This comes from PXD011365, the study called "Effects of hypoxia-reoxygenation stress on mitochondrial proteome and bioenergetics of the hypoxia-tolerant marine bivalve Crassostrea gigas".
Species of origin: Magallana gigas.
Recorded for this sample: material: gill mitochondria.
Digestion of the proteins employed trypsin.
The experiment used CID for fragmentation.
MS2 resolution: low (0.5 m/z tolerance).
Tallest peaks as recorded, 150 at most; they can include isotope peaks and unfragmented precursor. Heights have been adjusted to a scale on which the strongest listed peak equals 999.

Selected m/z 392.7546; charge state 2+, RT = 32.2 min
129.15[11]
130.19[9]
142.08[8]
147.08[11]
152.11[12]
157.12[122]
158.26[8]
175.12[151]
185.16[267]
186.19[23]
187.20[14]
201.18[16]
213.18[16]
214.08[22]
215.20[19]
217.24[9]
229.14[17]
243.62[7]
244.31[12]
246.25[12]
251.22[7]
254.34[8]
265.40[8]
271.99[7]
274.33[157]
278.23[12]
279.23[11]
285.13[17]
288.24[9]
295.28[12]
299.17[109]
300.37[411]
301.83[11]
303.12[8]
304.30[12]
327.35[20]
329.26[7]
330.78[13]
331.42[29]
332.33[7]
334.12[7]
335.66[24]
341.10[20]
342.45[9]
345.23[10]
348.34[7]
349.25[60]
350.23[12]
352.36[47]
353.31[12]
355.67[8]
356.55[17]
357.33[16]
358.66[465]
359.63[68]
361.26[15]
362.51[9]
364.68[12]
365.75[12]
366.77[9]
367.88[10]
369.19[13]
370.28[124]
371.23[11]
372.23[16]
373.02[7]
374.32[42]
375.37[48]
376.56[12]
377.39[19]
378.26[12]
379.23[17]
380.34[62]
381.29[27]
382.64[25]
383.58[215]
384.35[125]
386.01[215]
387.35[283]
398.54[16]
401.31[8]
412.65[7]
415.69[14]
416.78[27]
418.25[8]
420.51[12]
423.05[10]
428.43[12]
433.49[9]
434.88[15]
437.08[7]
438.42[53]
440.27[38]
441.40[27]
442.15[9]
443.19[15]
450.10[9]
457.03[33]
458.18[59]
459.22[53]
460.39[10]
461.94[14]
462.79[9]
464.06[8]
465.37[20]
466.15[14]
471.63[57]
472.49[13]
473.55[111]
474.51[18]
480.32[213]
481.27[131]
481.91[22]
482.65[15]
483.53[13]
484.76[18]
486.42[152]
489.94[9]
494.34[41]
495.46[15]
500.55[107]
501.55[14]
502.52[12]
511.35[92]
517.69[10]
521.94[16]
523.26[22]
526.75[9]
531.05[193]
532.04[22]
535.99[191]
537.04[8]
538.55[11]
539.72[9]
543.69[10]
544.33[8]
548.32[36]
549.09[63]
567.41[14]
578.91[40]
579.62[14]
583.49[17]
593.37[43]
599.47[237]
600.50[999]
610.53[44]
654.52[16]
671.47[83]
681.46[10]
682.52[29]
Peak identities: 175.12 (y1+ +R), 274.33 (y2+ +V), 387.35 (y3+ +L), 486.42 (y4+ +V), 600.50 (y5+ +N), 671.47 (y6+ +A), 185.16 (b2+ +LA), 299.17 (b3+ +N), 511.35 (b5+ +VL), 610.53 (b6+ +V), 380.34 (b4-H2O+), 494.34 (b5-NH3+), 593.37 (b6-NH3+), 157.12 (y1-H2O+ or a2+), 370.28 (y3-NH3+ or a4+), 495.46 (b5-NH3+ M+1)
Interpretation: LANVLVR, confident, 99%
Chemical formula: C35H65N11O9 | Calculated mass: 783.4967 Da | Error: -2.6 ppm | Share of listed intensity explained: 37% | Bond coverage: 6 of 6 | Order not shown by the fragments: none